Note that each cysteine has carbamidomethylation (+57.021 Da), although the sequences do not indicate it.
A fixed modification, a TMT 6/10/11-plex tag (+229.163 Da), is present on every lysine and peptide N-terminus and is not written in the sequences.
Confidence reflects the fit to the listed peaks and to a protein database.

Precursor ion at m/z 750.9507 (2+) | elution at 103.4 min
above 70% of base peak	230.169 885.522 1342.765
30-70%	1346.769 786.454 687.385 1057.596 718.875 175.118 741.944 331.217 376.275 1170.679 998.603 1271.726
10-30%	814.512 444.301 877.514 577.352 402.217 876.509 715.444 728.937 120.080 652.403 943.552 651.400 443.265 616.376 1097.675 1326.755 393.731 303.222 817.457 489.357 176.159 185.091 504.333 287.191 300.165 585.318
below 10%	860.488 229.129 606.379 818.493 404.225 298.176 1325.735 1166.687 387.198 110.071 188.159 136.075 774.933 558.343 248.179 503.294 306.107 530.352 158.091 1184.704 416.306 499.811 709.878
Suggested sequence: TLNEVVIVSAAR - secure
Modified residues: only the fixed ones; Formula: C63[13C]4H118N17[15N]O20; Matched intensity: 54%; Backbone bonds with an ion: 10 of 11; From protein: Acetyl-CoA acetyltransferase, mitochondrial (ACAT1, A0ABI7XE45); Position in protein: 38-49; Neutral mass: 1499.887 Da; Termini: one end was not made by the enzyme
What each peak is:
y_1 175.12
y_4 404.23
y_5 503.29
y_6 616.38
y_7 715.44
y_8 814.51
y_9 943.55
y_10 1057.60
y_11 1170.68
b_1 331.22
b_2 444.30
b_3 558.34
b_4 687.39
b_5 786.45
b_6 885.52
b_7 998.60
b_8 1097.68
b_9 1184.70
y_1-NH3 158.09
y_2-NH3 229.13
y_3-NH3 300.17
y_4-NH3 387.20
b_9-H2O 1166.69
a_1 303.22
a_2 416.31
a_3 530.35
precursor-H2O^2+ 741.94
intact tag 230.17

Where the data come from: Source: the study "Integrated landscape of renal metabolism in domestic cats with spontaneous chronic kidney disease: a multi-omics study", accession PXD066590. Derived from Felis catus. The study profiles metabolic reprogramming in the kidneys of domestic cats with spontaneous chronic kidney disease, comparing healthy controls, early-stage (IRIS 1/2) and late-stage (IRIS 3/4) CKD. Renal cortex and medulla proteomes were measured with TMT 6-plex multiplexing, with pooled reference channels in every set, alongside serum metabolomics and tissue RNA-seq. The sample: material: kidney cortex. Digestion: trypsin. Mass spectrometer: Orbitrap Fusion Lumos.